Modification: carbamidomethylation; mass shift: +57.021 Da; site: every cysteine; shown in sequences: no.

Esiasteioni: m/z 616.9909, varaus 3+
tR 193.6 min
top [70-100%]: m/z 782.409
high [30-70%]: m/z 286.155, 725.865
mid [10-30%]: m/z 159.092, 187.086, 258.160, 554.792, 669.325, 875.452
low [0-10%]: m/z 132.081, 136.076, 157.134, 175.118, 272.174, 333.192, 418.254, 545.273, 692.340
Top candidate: VWILNDIYVAEDSRR
ID confidence: 99%
Modifications: none | Formula: C83H129N23O25 | Monoisotopic mass: 1847.9530 Da | Cleavages seen: 7 of 14 | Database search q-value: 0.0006
Annotated peaks: immonium Y at 136.08; immonium W at 159.09; y1 at 175.12; a2 at 258.16; b2 at 286.16; y3 at 418.25; y9++ at 554.79; y11++ at 669.33; y12++ at 725.87; y13++ at 782.41; y14++ at 875.45

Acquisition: The biological source of the sample is Pseudomonas putida KT2440. Experimental condition: strain: PaW85 (KT2440 isogenic); material: whole cells; genotype: truA deletion; medium: M9 glucose + casamino acids; time: mid-log phase. The peptides come from proteins digested with trypsin. For these measurements the instrument was LTQ Orbitrap XL.